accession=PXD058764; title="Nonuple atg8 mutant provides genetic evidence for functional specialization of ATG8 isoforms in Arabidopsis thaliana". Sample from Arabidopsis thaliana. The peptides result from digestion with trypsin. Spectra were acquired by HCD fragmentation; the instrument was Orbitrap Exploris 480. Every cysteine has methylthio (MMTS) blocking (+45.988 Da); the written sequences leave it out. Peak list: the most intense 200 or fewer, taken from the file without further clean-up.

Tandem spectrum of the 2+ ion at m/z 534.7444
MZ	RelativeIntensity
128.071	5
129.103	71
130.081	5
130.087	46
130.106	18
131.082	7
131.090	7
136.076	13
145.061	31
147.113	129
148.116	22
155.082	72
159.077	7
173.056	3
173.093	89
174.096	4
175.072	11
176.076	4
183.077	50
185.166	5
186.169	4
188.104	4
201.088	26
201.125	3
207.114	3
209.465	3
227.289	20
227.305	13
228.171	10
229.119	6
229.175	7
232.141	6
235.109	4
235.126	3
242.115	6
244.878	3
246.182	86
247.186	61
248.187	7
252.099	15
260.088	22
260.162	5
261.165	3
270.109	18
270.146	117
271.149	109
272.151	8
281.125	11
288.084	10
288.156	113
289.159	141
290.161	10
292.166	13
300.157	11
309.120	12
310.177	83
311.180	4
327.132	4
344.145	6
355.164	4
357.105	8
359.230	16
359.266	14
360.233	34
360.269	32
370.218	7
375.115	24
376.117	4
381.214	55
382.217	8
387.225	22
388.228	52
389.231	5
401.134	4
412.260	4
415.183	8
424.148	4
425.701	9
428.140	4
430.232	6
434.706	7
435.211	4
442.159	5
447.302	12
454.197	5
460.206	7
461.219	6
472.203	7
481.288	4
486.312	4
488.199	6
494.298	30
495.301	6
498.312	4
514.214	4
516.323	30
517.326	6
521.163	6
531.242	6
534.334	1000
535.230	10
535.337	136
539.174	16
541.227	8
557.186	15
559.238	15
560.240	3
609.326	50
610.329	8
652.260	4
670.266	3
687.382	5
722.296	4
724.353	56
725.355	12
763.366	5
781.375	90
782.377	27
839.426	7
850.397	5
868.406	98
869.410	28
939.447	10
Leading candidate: EASGDN(+0.98)LAYK (prob. 99%)
Elemental formula: C45H69N11O19 | Calculated mass: 1067.4771 Da | Explained intensity: 35% | Bonds covered: 9 of 9 | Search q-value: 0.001
Fragment ions:
147.11 y(1) +K
310.18 y(2) +Y
381.21 y(3) +A
494.30 y(4) +L
609.33 y(5) +N(+0.98)
724.35 y(6) +D
781.38 y(7) +G
868.41 y(8) +S
434.71 y(8)++
939.45 y(9) +A
201.09 b(2) +EA
129.10 y(1)-H2O
130.09 y(1)-NH3
292.17 y(2)-H2O
763.37 y(7)-H2O
850.40 y(8)-H2O
425.70 y(8)-H2O++
461.22 y(9)-H2O++
183.08 b(2)-H2O
270.11 b(3)-H2O
327.13 b(4)-H2O
442.16 b(5)-H2O
557.19 b(6)-H2O
670.27 b(7)-H2O
173.09 a(2)
131.08 int. AS-CO
145.06 int. SG
159.08 int. AS
173.06 int. GD
201.13 int. N(+0.98)L-CO
207.11 int. AY-CO
229.12 int. N(+0.98)L
235.11 int. AY
260.09 int. SGD
288.08 int. GDN(+0.98)
300.16 int. N(+0.98)LA
344.15 int. DN(+0.98)L
375.12 int. SGDN(+0.98)
415.18 int. DN(+0.98)LA
136.08 imm Y
130.11 y(1)-H2O isotope
131.09 y(1)-NH3 isotope
148.12 y(1) isotope
174.10 a(2) isotope
311.18 y(2) isotope
376.12 int. SGDN(+0.98) isotope
382.22 y(3) isotope
435.21 y(8)++ isotope
495.30 y(4) isotope
610.33 y(5) isotope
725.36 y(6) isotope
782.38 y(7) isotope
869.41 y(8) isotope